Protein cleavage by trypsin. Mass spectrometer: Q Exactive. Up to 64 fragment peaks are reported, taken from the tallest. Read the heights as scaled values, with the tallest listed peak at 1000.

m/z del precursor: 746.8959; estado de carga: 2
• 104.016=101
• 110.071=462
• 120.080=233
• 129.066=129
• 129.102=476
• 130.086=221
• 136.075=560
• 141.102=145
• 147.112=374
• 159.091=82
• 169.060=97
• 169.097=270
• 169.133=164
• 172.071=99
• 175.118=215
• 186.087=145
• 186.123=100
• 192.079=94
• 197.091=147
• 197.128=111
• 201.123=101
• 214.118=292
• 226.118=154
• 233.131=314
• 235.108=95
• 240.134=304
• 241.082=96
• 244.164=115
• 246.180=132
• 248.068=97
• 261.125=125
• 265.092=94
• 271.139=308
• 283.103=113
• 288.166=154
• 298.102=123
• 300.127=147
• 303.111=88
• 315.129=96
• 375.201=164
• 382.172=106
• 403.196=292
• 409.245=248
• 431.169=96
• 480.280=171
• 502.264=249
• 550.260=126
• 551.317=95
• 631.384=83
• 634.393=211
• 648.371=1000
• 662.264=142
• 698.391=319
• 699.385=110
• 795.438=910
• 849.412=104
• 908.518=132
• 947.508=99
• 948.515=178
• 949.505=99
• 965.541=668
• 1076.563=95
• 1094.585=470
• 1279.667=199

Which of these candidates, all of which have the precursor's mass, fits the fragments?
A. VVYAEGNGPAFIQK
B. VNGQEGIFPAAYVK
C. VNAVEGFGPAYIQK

Option B: VNGQEGIFPAAYVK. Matches among the b and y ions: 1 for A, 13 for B and 4 for C.

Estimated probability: 0.99
Explained peaks: 147.112 is y1 | 246.180 is y2 | 409.245 is y3 | 480.280 is y4 | 551.317 is y5 | 648.371 is y6 | 795.438 is y7 | 908.518 is y8 | 965.541 is y9 | 1094.585 is y10 | 1279.667 is y12 | 214.118 is b2 | 271.139 is b3 | 129.102 is y1-18 | 130.086 is y1-17 | 948.515 is y9-17 | 197.091 is b2-17 | 382.172 is b4-17 | 186.123 is a2 | 141.102 is internal-PA-28 | 169.097 is internal-PA | 172.071 is internal-NG | 186.087 is internal-GQ | 235.108 is internal-AY | 240.134 is internal-PAA | 300.127 is internal-NGQ | 315.129 is internal-GQE | 403.196 is internal-PAAY | 502.264 is internal-PAAYV | 120.080 is immonium F | 136.075 is immonium Y